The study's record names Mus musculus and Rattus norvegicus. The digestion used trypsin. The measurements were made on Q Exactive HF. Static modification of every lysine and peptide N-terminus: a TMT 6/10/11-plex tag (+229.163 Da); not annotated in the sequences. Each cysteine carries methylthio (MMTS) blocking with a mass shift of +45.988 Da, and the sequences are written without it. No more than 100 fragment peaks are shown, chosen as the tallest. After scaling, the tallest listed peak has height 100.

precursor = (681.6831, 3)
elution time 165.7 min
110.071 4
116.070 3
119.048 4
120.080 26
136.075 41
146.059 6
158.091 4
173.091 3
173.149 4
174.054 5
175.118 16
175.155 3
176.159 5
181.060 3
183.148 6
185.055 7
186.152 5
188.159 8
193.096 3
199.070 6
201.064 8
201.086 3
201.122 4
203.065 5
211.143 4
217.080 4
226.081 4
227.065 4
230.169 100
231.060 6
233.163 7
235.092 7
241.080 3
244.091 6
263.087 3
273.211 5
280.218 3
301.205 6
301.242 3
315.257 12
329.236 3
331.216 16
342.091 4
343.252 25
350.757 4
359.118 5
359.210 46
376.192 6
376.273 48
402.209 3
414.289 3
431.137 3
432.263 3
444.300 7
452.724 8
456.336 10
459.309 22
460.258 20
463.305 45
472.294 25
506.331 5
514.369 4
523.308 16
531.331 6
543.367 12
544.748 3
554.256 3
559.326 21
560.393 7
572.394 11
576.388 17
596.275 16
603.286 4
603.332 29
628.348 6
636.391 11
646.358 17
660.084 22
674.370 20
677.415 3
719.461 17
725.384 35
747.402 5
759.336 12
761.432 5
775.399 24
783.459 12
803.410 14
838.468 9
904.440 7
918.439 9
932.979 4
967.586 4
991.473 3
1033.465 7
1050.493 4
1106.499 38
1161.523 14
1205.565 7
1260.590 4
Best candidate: EIMAEDDQVFLM[Oxidation]K
Estimated confidence: fairly high
Mods: oxidation on M12; Molecular formula: C84[13C]8H149N17[15N]2O28S2; Monoisotopic mass: 2042.0470 Da; Mass error: -9.5 ppm; Bond coverage: 12 of 12; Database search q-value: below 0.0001; Measured neutral mass: 2042.027 Da; Residues whose order the peaks leave open: none
Fragment annotation:
ion	m/z
y1 +K	376.273
y2 +M[Oxidation]	523.308
y3 +L	636.391
y4 +F	783.459
b1 +E	359.210
b2 +I	472.294
b3 +M	603.332
b4 +A	674.370
b5 +E	803.410
b6 +D	918.439
b7 +D	1033.465
b8 +Q	1161.523
b9 +V	1260.590
y2-64	459.309
y3-64	572.394
y4-64	719.461
a1	331.216
a2	444.300
internal DDQ	359.118
internal AEDD	431.137
imm(F)	120.080
tag ion	230.169
Looks chimeric with: ETVSEESNVLCLSK, charge 3, m/z 681.35; its peaks: b2 460.258, y2 463.305, b3 559.326, y3 576.388, b4 646.358, y4 725.384, b5 775.399, y5 838.468, b6 904.440, b7 991.473